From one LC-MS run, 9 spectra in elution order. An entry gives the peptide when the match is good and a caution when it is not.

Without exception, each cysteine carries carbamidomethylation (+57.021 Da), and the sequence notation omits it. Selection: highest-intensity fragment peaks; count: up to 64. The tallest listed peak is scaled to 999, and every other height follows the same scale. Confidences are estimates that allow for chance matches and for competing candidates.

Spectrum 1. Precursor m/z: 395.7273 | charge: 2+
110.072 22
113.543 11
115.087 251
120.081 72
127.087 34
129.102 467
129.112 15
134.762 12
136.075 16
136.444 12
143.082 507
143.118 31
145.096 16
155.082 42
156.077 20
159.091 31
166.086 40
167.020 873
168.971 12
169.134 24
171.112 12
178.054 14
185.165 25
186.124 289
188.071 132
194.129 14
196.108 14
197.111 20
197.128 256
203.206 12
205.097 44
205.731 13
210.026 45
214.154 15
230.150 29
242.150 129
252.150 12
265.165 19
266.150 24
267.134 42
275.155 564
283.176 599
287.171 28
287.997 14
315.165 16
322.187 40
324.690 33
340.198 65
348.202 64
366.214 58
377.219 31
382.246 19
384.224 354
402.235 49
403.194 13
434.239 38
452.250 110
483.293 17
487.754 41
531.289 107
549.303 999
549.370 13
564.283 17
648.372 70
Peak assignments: y1 +F 166.086 | y2 +T 267.134 | y4 +GK 452.250 | y5 +P 549.303 | y5++ 275.155 | y6 +V 648.372 | y6++ 324.690 | b2 +AA 143.082 | b3 +V 242.150 | y3-H2O 377.219 | y4-H2O 434.239 | y5-H2O 531.289 | y5-H2O++ 266.150 | a2 115.087 | a3 214.154 | internal PG-CO 127.087 | internal AV-CO 143.118 | internal PG 155.082 | internal VP-CO 169.134 | internal AV 171.112 | internal GK 186.124 | internal VP 197.128 | internal KT 230.150 | internal PGK 283.176 | internal GKT 287.171 | internal VPGK 382.246 | internal PGKT 384.224 | immonium F 120.081
Best candidate: AAVPGKTF
How sure: 0.90

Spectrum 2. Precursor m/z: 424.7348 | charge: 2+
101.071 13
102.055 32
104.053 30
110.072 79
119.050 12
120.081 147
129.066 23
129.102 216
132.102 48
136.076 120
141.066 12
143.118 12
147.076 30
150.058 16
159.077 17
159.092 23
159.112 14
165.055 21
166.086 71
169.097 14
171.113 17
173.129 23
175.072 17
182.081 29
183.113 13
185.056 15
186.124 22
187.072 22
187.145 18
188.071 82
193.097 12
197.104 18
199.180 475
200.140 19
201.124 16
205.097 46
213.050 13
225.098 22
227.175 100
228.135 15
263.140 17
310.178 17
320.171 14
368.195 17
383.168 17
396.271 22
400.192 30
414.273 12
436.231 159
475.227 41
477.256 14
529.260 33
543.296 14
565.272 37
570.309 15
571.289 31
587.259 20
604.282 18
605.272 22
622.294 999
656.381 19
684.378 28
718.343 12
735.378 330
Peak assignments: y1 +F 166.086 | y4 +GRG 436.231 | y5 +E 565.272 | y6 +G 622.294 | y7 +L 735.378 | y7++ 368.195 | b2 +IL 227.175 | y2-H2O 205.097 | y6-H2O 604.282 | y6-NH3 605.272 | a2 199.180 | internal LG-CO 143.118 | internal GE-CO 159.077 | internal LG 171.113 | internal GE 187.072 | internal GEGR 400.192 | immonium E 102.055 | immonium F 120.081
Best candidate: ILGEGRGF
How sure: 0.95

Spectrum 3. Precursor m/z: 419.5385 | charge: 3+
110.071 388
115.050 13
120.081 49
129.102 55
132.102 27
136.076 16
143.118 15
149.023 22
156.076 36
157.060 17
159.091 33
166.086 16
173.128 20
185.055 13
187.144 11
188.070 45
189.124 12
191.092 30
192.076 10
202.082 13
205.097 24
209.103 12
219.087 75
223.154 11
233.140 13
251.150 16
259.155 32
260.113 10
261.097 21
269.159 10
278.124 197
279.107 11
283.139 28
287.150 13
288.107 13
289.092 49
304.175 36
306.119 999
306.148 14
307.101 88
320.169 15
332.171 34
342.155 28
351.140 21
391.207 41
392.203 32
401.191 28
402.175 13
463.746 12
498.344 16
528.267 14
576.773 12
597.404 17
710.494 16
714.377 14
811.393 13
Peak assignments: y1 +W 205.097 | y2 +H 342.155 | y7++ 463.746 | y8++ +E 528.267 | b2 +SN 202.082 | y9-NH3++ 576.773 | b2-NH3 185.055 | immonium H 110.071 | immonium W 159.091
Best candidate: SNETDRLVHW
How sure: 0.80

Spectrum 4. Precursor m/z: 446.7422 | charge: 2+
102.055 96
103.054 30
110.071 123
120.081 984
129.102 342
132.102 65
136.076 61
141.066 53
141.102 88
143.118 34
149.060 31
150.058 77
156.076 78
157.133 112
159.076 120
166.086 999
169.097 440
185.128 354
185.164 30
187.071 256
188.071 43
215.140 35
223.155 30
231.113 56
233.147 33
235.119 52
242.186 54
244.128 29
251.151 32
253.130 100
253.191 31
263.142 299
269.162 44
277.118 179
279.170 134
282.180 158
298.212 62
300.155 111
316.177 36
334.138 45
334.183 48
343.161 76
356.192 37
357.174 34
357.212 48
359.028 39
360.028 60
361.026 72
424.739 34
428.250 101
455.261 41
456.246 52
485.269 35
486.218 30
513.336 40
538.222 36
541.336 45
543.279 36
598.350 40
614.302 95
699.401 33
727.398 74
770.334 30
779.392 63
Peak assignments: y1 +F 166.086 | y7 779.392 | b2 +LK 242.186 | b3 +D 357.212 | b4 +A 428.250 | b5 +I 541.336 | b6 +G 598.350 | b7 +E 727.398 | y2-H2O 277.118 | y3-H2O 334.138 | a5 513.336 | a7 699.401 | internal DAI 300.155 | internal DAIG 357.174 | immonium E 102.055 | immonium F 120.081
Best candidate: LKDAIGEF
How sure: 0.98

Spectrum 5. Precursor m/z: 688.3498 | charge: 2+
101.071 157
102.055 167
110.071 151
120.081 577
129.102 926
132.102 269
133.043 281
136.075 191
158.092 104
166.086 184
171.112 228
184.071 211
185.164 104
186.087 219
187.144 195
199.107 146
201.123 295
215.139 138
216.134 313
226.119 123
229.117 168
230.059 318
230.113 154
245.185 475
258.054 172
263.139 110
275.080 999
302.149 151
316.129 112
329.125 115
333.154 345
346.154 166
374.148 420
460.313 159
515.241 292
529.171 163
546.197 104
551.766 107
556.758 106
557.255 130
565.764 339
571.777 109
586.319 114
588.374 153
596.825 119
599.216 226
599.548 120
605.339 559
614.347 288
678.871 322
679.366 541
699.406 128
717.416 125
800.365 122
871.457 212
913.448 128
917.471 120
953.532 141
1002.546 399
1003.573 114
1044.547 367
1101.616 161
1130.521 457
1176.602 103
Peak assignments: y1 +L 132.102 | y2 +I 245.185 | y4 +SK 460.313 | y6 +GA 588.374 | y7 +E 717.416 | y10 +GDI 1002.546 | y11 +V 1101.616 | b2 +CN 275.080 | b3 +V 374.148 | b5 +GD 546.197 | y7-H2O 699.406 | b2-NH3 258.054 | b5-NH3 529.171 | b11-H2O++ 557.255 | a1 133.043 | a3 346.154 | immonium E 102.055
Best candidate: CNVGDIEGASKIL
How sure: 0.99

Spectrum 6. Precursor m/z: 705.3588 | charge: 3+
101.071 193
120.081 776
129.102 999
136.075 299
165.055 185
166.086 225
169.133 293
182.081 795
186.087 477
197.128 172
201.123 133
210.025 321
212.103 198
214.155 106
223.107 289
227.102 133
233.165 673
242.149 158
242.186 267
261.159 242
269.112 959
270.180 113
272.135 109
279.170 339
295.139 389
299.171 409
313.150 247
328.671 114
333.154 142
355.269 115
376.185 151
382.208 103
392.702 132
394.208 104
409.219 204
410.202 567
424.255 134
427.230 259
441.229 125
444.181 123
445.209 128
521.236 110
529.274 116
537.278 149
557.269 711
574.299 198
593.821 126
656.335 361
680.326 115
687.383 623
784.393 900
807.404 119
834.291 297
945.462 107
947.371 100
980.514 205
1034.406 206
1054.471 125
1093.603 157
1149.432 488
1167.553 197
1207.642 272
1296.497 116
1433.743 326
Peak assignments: no assignments
Best candidate: unassigned

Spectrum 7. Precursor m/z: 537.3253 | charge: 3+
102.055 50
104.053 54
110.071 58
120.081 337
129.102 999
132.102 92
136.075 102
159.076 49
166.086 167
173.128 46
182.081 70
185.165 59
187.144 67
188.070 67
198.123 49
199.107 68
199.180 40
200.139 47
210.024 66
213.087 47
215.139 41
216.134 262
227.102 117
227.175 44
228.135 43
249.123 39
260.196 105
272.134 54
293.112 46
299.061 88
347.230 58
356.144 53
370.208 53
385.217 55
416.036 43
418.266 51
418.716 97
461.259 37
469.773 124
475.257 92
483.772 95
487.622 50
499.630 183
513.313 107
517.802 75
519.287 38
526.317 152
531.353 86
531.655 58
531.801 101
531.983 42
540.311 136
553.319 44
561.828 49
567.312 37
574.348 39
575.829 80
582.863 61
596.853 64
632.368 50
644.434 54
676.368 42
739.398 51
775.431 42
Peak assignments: no assignments
Best candidate: unknown

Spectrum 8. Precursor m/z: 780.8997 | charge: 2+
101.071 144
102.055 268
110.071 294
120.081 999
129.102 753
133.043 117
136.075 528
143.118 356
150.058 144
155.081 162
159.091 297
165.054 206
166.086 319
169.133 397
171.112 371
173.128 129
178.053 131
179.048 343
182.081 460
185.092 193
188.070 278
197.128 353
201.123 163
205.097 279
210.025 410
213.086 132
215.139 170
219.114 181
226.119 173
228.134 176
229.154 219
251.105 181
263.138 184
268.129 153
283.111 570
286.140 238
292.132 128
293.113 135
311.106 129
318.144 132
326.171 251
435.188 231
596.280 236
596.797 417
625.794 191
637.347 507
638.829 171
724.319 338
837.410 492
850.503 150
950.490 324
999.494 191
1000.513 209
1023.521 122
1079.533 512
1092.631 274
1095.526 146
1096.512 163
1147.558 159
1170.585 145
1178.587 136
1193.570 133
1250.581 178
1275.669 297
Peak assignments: no assignments
Best candidate: no reliable match

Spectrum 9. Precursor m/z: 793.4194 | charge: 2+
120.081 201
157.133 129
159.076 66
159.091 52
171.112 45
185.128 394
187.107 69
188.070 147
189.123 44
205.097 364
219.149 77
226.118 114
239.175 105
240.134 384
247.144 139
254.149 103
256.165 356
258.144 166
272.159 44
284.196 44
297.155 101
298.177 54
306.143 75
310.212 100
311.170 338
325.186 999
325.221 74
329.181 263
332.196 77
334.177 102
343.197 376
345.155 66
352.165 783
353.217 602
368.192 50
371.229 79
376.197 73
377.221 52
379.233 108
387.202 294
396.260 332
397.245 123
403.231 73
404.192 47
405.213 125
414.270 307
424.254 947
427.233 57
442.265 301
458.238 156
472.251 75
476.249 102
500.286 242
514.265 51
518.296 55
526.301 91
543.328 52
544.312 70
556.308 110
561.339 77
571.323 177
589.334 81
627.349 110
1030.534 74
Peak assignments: y2 +WT 306.143 | y3 +V 405.213 | y4 +A 476.249 | y5 +L 589.334 | y10 1030.534 | b3 +SIA 272.159 | b4 +G 329.181 | b6 +QV 556.308 | b7 +A 627.349 | y3-H2O 387.202 | y4-H2O 458.238 | y5-H2O 571.323 | b3-H2O 254.149 | b4-H2O 311.170 | immonium W 159.091
Best candidate: SIAGQVAGQQGLAVWT
How sure: 0.90

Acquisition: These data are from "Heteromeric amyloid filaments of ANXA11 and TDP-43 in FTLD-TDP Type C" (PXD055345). organism=Homo sapiens. Sample details: material: prefrontal cortex, sarkosyl-insoluble filament extract; clinical group: FTLD-TDP type C; extract: sarkosyl-insoluble, chymotrypsin digest; fraction: 2. Enzyme: chymotrypsin. Data were collected with HCD fragmentation on Q Exactive Plus.